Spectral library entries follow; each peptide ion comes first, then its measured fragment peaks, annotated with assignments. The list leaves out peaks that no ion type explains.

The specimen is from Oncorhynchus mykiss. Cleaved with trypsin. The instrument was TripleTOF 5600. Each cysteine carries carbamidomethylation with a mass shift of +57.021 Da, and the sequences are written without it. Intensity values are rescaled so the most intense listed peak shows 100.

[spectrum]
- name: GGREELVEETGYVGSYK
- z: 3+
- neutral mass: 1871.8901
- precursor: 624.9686
Mass | Relative intensity | ion
310.1753 | 32 | y2
454.2228 | 39 | y4
501.2401 | 19 | a5
529.2260 | 52 | b5
553.3072 | 32 | y5
642.3225 | 84 | b6
716.3647 | 32 | y6
741.3949 | 60 | b7
773.3853 | 100 | y7
870.4355 | 32 | b8
874.4366 | 58 | y8
How sure: 0.99